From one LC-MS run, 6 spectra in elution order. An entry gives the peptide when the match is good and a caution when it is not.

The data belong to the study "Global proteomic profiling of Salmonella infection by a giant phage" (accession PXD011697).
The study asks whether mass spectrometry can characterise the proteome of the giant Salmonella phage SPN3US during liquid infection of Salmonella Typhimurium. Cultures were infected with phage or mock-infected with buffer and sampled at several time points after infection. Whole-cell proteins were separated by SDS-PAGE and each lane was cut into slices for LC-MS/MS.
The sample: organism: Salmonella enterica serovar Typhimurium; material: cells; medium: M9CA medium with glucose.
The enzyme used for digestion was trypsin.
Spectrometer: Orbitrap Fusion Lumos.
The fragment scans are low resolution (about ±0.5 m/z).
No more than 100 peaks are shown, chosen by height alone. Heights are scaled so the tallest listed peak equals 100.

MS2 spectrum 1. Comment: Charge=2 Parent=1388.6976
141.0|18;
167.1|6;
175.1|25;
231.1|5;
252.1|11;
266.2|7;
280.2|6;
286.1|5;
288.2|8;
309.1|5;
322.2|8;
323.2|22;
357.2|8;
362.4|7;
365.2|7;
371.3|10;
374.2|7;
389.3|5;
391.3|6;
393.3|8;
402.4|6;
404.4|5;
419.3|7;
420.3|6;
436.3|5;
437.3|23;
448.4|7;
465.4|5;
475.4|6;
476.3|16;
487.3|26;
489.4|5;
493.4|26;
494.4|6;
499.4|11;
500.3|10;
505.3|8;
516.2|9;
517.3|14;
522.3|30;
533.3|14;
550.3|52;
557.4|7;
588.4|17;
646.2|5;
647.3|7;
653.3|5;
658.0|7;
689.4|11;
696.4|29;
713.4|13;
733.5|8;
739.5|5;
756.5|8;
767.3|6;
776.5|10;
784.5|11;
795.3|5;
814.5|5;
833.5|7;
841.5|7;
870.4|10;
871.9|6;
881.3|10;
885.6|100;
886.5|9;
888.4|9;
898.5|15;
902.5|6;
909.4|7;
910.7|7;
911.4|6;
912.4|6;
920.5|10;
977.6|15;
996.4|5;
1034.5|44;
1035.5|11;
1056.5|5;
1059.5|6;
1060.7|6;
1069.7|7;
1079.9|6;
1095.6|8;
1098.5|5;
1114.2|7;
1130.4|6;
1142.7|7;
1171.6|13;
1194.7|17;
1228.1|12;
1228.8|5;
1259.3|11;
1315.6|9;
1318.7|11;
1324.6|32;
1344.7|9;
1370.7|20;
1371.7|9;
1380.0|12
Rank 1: KH[+57.0215]NLPHNSLNFVFHGGSGSTAQEIK
Confidence: 0.40
Alternative assignments: K[+57.0215]HNLPHNSLNFVFHGGSGSTAQEIK (prob. 0.25); [+57.0215]-KHNLPHNSLNFVFHGGSGSTAQEIK (prob. 0.10)
Ion assignments, taking the likeliest candidate: b2 at 323.2, y3-H2O at 371.3, y3 at 389.3, b3-H2O at 419.3, b3 at 437.3, y4 at 517.3, a4 at 522.3, b4-NH3 at 533.3, b4 at 550.3, y5 at 588.4, b5 at 647.3, y6 at 689.4, a6 at 756.5, y7 at 776.5, b6 at 784.5, y8 at 833.5, b7 at 898.5, y9-H2O at 902.5, y9 at 920.5, y10 at 977.6, y11 at 1034.5, y11 M+1 at 1035.5, b9 at 1098.5, y21 2+ at 1114.2, y12 at 1171.6, b10-H2O or b22 2+ at 1194.7, b23 2+ at 1259.3, y13 at 1318.7, y24 2+ at 1324.6, parent-H2O 2+ at 1380.0

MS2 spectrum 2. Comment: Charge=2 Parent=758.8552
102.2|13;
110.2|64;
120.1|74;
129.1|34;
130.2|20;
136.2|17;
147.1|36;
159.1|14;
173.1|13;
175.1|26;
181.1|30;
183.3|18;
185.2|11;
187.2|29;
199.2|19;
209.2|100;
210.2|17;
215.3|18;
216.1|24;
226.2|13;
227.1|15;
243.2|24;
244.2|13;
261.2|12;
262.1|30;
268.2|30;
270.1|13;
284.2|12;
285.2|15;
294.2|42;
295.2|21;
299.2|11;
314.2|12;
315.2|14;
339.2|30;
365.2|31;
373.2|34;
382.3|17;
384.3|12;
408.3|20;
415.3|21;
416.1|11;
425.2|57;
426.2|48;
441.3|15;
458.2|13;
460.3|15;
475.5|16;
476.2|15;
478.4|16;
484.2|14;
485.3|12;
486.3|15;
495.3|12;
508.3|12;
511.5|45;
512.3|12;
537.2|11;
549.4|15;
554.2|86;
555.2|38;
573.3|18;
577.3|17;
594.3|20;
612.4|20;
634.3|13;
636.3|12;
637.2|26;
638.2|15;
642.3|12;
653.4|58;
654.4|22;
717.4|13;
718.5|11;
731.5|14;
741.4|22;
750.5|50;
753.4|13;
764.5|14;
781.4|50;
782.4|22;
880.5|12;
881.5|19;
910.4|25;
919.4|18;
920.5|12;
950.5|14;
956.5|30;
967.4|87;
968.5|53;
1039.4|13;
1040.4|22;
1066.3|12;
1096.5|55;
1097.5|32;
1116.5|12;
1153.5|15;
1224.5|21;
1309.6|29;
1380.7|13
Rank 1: HASDD[-18.0106]EPFSALAFK
Confidence: 0.30
Alternative assignments: HASD[-18.0106]DEPFSALAFK (prob. 0.30); HAS[-18.0106]DDEPFSALAFK (prob. 0.20)
Ion assignments, taking the likeliest candidate: imm(F) at 120.1, y1-H2O at 129.1, y1 at 147.1, a2 at 181.1, b2 at 209.2, a3 at 268.2, y2 at 294.2, y3 at 365.2, y4-H2O at 460.3, y4 at 478.4, b5 at 508.3, y5 at 549.4, y10 2+ at 554.2, y6 at 636.3, b6 at 637.2, y8 at 880.5, b8 at 881.5, b9-H2O at 950.5, b10 at 1039.4

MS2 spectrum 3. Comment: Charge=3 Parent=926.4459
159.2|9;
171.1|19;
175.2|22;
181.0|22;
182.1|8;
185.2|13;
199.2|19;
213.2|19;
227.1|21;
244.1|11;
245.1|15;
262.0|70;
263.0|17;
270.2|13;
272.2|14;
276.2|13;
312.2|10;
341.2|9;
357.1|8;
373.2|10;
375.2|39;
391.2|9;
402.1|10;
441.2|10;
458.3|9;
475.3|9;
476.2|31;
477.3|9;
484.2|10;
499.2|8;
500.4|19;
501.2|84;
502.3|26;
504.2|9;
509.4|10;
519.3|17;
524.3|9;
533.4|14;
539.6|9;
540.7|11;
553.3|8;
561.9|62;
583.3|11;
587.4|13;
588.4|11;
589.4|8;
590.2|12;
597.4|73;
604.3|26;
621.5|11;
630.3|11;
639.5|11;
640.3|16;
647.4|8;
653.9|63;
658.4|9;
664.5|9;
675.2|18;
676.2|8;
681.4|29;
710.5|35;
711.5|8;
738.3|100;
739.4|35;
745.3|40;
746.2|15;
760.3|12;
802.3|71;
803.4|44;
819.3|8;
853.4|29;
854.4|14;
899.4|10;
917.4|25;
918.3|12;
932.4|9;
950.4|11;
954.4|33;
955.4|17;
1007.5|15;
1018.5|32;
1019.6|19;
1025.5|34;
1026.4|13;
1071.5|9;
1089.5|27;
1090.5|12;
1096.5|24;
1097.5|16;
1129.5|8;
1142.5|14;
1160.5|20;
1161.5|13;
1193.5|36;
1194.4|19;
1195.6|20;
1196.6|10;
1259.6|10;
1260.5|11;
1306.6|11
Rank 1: NMITGAAQM[+31.9898]DGAILVVAATDGPM[+15.9949]PQTR
Confidence: 0.70
Alternative assignments: NM[+31.9898]ITGAAQMDGAILVVAATDGPM[+15.9949]PQTR (prob. 0.10)
Ion assignments, taking the likeliest candidate: y1 at 175.2, y2 at 276.2, b3-H2O at 341.2, y4-NH3 at 484.2, b5-H2O at 499.2, y4 at 501.2, y4 M+1 at 502.3, b11 2+ at 561.9, b12 2+ at 597.4, y5-H2O or y12 2+ at 630.3, b13 2+ at 653.9, b14 2+ at 710.5, y6 at 745.3, y6 M+1 at 746.2, y7 at 802.3, y7 M+1 at 803.4, y8-H2O at 899.4, y8 at 917.4, y8 M+1 at 918.3, b9-H2O at 932.4, b9 at 950.4, y9 at 1018.5, y9 M+1 at 1019.6, y10-H2O at 1071.5, y10 at 1089.5, y10 M+1 at 1090.5, y11-H2O at 1142.5, y11 at 1160.5, y11 M+1 at 1161.5, b12 at 1193.5, b12 M+1 at 1194.4, y12 at 1259.6, b13 at 1306.6

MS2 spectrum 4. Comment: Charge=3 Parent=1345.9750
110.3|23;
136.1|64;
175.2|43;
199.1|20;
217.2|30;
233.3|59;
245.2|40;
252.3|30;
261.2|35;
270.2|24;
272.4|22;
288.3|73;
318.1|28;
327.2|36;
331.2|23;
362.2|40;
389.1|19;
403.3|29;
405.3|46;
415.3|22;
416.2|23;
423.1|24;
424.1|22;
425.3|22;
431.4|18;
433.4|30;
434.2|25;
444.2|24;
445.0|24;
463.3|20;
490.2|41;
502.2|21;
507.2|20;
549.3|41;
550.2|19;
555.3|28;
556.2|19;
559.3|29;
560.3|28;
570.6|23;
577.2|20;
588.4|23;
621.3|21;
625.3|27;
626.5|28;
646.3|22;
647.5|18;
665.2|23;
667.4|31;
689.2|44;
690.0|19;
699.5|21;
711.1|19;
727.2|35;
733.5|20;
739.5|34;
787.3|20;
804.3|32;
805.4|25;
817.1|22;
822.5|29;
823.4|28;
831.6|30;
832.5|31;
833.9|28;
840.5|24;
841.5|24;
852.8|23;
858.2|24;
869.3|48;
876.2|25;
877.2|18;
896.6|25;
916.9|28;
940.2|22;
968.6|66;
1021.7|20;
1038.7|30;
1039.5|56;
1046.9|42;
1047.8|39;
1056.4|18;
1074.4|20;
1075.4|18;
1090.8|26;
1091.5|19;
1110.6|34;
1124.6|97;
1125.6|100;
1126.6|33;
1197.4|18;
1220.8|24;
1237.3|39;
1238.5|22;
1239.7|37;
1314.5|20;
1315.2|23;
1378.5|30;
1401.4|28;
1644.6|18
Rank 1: YPTAGSSSASEAQPFYVNSPYGITLAHN[+0.9840]GNLTNAHELR
Confidence: 0.90
Alternative assignments: YPTAGSSSASEAQPFYVNSPYGITLAHNGN[+0.9840]LTNAHELR (prob. 0.10)
Precursor mass error: -0.1 ppm
Share of listed intensity explained: 28%
Ion assignments, taking the likeliest candidate: imm(H) at 110.3, imm(Y) at 136.1, y1 at 175.2, a2 at 233.3, b2 at 261.2, y2 at 288.3, b3 at 362.2, b4-H2O at 415.3, b5 at 490.2, b6-H2O at 559.3, b6 at 577.2, y5 at 625.3, b7-H2O at 646.3, y20 3+ at 727.2, y6 at 739.5, y15 2+ at 831.6, y7 at 840.5, b20 2+ at 1021.7, y19 2+ at 1046.9, b12-H2O at 1091.5, y10 at 1124.6, y11 at 1239.7

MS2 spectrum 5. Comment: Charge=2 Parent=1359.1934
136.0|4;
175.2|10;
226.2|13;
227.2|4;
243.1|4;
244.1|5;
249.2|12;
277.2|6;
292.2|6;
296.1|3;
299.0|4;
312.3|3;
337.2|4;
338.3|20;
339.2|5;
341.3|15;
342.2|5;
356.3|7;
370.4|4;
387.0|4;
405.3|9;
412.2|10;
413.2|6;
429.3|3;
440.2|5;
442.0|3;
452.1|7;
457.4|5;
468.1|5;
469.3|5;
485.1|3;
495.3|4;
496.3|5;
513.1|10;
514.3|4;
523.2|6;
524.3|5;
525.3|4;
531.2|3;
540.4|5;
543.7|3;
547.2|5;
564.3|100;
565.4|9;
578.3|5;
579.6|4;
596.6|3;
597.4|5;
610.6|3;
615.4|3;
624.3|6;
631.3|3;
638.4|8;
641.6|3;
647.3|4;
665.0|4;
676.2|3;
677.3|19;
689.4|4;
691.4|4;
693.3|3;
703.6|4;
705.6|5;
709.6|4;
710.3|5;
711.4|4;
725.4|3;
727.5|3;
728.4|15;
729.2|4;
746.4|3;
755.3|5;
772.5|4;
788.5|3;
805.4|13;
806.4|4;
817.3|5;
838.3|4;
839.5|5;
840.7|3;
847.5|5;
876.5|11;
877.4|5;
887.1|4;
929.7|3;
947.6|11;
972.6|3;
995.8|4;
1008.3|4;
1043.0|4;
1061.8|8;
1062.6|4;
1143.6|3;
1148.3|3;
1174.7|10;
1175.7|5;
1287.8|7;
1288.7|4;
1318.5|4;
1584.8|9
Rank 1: LYQPQ[+0.9840]DATTNPSLILNAAQIPEYR
Confidence: 0.90
Alternative assignments: LYQ[+0.9840]PQDATTNPSLILNAAQIPEYR (prob. 0.05)
Precursor mass error: +0.5 ppm
Share of listed intensity explained: 47%
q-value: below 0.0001
Ion assignments, taking the likeliest candidate: imm(Y) at 136.0, y1 at 175.2, a2 at 249.2, b2 at 277.2, y2 at 338.3, b3 at 405.3, y4 at 564.3, y4 M+1 at 565.4, b5 at 631.3, y5 at 677.3, b6-H2O at 728.4, b6 at 746.4, y6-NH3 at 788.5, y6 at 805.4, y6 M+1 at 806.4, b7 at 817.3, y7 at 876.5, y7 M+1 at 877.4, y8 at 947.6, y9 at 1061.8, y9 M+1 at 1062.6, y10 at 1174.7, y10 M+1 at 1175.7, y11 at 1287.8, y11 M+1 at 1288.7, y14 at 1584.8

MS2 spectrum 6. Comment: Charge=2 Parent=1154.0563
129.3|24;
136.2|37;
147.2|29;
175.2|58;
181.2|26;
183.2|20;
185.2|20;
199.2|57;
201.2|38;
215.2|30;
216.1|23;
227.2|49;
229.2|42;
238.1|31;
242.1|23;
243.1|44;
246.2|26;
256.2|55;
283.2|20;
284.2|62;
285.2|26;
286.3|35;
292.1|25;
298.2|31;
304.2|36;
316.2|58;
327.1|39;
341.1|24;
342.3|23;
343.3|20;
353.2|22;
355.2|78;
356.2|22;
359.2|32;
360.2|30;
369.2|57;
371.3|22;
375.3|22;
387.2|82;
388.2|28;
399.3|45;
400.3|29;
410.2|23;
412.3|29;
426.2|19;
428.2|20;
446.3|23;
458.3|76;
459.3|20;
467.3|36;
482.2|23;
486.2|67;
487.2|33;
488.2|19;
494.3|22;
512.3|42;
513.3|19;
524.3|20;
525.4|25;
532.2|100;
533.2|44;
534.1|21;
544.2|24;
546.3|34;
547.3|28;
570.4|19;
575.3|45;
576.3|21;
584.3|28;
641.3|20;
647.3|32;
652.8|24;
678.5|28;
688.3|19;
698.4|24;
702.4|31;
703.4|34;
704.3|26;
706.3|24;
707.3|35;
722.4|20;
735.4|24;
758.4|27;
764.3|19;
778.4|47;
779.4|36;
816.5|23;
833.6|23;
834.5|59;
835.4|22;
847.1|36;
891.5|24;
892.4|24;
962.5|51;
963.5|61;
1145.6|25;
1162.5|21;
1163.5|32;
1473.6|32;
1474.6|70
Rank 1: MPSAVGYQPTLAEEMGVLQ[+0.9840]ER
Confidence: 0.98
Precursor mass error: +2.5 ppm
Share of listed intensity explained: 32%
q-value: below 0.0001
Ion assignments: imm(Y) at 136.2, y1 at 175.2, a2 at 201.2, b2 at 229.2, b3-H2O at 298.2, y2 at 304.2, b3 at 316.2, a4 at 359.2, b4-H2O at 369.2, b4 at 387.2, b4 M+1 at 388.2, a5 at 458.3, b5 at 486.2, b6-H2O at 525.4, y4 at 546.3, b7-H2O at 688.3, y6 at 702.4, b7 at 706.3, b8-H2O or y7-NH3 at 816.5, y7 at 833.6, b8 at 834.5, b8 M+1 at 835.4, y8 at 962.5, y10 at 1162.5, y13 at 1473.6, b14 at 1474.6